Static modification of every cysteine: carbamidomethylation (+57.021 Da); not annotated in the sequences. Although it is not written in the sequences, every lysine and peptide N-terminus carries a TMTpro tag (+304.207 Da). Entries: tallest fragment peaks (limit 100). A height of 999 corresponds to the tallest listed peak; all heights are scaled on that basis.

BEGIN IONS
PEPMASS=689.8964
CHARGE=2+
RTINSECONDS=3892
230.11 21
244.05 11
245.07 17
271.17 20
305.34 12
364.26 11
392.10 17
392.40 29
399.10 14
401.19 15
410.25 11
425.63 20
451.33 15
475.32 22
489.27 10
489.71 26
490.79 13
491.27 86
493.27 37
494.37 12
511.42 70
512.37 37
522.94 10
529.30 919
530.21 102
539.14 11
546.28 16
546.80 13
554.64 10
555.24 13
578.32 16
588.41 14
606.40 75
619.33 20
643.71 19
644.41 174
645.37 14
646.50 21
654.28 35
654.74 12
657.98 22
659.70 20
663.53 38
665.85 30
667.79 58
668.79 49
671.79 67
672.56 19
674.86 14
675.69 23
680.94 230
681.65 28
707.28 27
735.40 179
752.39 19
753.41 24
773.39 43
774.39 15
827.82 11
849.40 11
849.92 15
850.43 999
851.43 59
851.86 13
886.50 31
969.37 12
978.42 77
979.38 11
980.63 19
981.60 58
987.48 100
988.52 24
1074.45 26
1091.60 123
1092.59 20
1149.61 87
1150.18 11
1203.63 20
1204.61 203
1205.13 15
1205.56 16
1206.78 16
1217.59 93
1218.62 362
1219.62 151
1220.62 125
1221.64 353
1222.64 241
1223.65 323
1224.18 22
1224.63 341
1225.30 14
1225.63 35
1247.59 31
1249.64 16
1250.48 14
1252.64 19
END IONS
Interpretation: STIEDQLIR [99%]
Mods: only the fixed ones
Elemental formula: C53[13C]7H104N14[15N]2O20
Monoisotopic mass: 1377.7788 Da
Mass error: -0.4 ppm
Share of listed intensity explained: 50%
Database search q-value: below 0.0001
Organism: Streptomyces formicae
Precursor neutral mass: 1377.778 Da
Fragment ions:
b5 850.43
y4 529.30
precursor-H2O++ 680.94
b8 1204.61
b4 735.40
y5 644.41
b7 1091.60
y4 13C 530.21
y8 987.48
b6 978.42
b3 606.40
b5 13C 851.43
y6 773.39
b2 493.27
y7 886.50
b7-NH3 1074.45
y8 13C 988.52
b2-H2O 475.32
b7 13C 1092.59
y6 13C 774.39
y5 13C 645.37
b2 13C 494.37
b6 13C 979.38

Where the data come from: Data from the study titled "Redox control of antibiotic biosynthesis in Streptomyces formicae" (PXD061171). The material is from Streptomyces formicae. The proteins had been digested by trypsin. Instrument: Orbitrap Eclipse, CID. The fragment scans are low resolution (about ±0.5 m/z).